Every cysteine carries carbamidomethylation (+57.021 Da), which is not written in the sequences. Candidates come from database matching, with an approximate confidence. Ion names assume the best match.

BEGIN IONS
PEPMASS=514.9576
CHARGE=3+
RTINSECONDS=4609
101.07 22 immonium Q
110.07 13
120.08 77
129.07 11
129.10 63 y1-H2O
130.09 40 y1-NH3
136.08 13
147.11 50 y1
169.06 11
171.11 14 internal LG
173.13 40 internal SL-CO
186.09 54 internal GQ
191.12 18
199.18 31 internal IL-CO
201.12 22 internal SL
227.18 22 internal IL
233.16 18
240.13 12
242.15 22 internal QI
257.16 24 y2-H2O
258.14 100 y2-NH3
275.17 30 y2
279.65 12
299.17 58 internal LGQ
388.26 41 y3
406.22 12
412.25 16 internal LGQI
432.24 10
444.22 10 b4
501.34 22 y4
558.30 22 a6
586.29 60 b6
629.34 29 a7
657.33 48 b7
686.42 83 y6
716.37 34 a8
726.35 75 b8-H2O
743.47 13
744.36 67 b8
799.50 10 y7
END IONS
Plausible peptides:
1) SAREAAASLGQILQK (99%)
Mods: none | Elemental formula: C65H115N21O22 | Precursor mass error: -1.0 ppm | Bonds covered: 9 of 14

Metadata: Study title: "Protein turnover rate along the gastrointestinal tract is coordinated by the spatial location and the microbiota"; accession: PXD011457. The sample under study is from Mus musculus. Recorded for this sample: fraction: SAX fraction pH 11. enzyme=trypsin. How were the ions fragmented? By HCD.